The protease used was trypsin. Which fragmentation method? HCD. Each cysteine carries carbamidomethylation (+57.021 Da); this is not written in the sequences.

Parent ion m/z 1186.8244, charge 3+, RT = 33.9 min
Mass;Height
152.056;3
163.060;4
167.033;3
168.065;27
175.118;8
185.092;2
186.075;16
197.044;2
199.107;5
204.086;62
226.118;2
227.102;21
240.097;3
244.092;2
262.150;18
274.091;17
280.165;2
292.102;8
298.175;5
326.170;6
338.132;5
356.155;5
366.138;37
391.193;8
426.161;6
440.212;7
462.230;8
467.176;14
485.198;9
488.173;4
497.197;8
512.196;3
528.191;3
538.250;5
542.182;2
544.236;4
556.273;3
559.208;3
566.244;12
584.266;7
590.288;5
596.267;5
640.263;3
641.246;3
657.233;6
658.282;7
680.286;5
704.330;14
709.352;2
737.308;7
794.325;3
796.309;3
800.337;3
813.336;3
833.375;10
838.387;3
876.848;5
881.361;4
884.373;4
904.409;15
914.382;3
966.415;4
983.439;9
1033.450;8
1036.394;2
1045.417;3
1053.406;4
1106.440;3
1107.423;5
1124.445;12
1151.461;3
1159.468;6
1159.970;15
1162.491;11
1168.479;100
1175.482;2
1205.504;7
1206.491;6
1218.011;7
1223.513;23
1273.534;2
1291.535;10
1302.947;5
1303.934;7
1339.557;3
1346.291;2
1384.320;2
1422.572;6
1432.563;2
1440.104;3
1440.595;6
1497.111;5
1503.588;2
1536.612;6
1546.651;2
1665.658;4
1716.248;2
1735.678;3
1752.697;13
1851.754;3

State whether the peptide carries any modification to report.
Yes. What should be reported: cyclisation to pyroglutamate on the N-terminus.

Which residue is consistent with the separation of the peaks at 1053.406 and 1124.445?
The separation is 71.039, consistent with alanine (A) at residue mass 71.037.

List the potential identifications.
(pyro)-QEPEVNGGSGDAVPSGNEVSENMEEEAENQAESR - near certain

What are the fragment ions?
{"1168.479": "y21²⁺", "1223.513": "b13", "227.102": "int. EP", "262.150": "y2", "1159.970": "y21-NH3²⁺", "904.409": "y8", "467.176": "b4", "704.330": "y6", "1752.697": "y15", "1124.445": "b12", "566.244": "b5", "1162.491": "y10", "1291.535": "y11", "833.375": "y7", "485.198": "int. PSGNE", "1033.450": "y9", "462.230": "y4", "391.193": "y3", "175.118": "y1", "440.212": "int. PEVN", "1218.011": "y22²⁺", "737.308": "b7", "584.266": "int. PSGNEV", "1205.504": "b13-H2O", "1536.612": "y13", "326.170": "int. PEV", "1206.491": "b13-NH3", "1422.572": "y12", "1440.595": "y28²⁺ 13C", "1159.468": "y21-H2O²⁺", "338.132": "b3", "199.107": "int. EP-CO", "590.288": "y5", "680.286": "b6", "538.250": "a5", "1497.111": "y29²⁺", "356.155": "int. PSGN", "1107.423": "b12-NH3", "876.848": "y15²⁺", "881.361": "b9", "1053.406": "b11", "1665.658": "y14", "794.325": "b8", "1851.754": "y16", "1440.104": "y28²⁺", "1735.678": "y15-NH3", "1339.557": "y25²⁺", "1106.440": "b12-H2O", "244.092": "int. NE", "1546.651": "y30²⁺", "185.092": "int. PS", "1273.534": "y11-H2O"}

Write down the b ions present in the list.
b3, b4, b5, b6, b7, b8, b9, b11, b12 and b13.

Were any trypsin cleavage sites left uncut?
It has none.

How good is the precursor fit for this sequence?
The expected m/z is 1186.8276, making the error -2.7 ppm.

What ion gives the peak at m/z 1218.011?
mz=1218.011; ion=y22²⁺; description=the last 22 residues (VPSGNEVSENMEEEAENQAESR), charge 2+